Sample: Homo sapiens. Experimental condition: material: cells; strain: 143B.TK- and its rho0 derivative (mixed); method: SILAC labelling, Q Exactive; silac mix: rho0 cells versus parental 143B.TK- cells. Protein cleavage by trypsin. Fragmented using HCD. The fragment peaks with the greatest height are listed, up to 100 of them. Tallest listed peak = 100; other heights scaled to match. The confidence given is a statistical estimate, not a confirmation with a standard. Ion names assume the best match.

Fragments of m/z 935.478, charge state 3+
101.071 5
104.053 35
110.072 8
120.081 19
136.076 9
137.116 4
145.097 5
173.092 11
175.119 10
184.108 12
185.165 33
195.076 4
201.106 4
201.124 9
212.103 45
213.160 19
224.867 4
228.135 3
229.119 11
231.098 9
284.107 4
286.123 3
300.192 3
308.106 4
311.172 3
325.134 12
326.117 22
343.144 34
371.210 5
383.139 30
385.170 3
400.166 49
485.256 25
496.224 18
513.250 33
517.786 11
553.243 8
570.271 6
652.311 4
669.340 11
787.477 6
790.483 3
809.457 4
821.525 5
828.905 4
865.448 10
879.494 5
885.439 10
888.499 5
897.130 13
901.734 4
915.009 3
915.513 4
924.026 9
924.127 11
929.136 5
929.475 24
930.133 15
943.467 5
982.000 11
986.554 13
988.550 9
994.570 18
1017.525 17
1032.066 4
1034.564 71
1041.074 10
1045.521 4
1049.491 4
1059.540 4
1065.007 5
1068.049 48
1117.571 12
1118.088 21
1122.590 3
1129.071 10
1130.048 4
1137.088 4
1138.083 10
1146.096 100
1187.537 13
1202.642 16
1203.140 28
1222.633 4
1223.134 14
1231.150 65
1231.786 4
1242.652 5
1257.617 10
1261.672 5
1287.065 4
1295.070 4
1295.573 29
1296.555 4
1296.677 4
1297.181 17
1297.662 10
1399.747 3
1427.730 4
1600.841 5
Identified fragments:
y1	175.119
y7	809.457
y9	1034.564
y9 2+	517.786
y14	1600.841
y17 2+	982.000
y18 2+	1017.525
y19 2+	1068.049
y21 2+	1146.096
y22 2+	1202.642
y23 2+	1231.150
y24 2+	1296.677
y25 3+	897.130
b2	212.103
b3	343.144
b4	400.166
b5	513.250
b6	570.271
b7	669.340
b17 2+	885.439
y15-H2O 2+	865.448
y19-NH3 2+	1059.540
y21-H2O 2+	1137.088
y23-NH3 2+	1222.633
b2-NH3	195.076
b3-H2O	325.134
b3-NH3	326.117
b4-NH3	383.139
b5-NH3	496.224
b6-NH3	553.243
b7-NH3	652.311
a2	184.108
a5	485.256
precursor-H2O 3+	929.136
precursor-NH3 3+	929.475
internal TA-CO	145.097
internal TA	173.092
internal VT	201.124
internal NI	228.135
internal PMG	286.123
Q immonium	101.071
M immonium	104.053
H immonium	110.072
F immonium	120.081
y22 2+ M+1	1203.140
y23-NH3 2+ M+1	1223.134
y24 2+ M+1	1297.181
Assignment: NPMGIGVTATNFTTHNIPQTFTTAIR picked at isotope +1
Confidence: 90%
PTMs: none; Elemental formula: C123H195N35O38S; Bonds covered: 13 of 25; Protein match: PR domain zinc finger protein 2 (PRDM2, Q13029); Residues whose order the peaks leave open: T10-F12, T13-I17, P18-Q19, T20-I25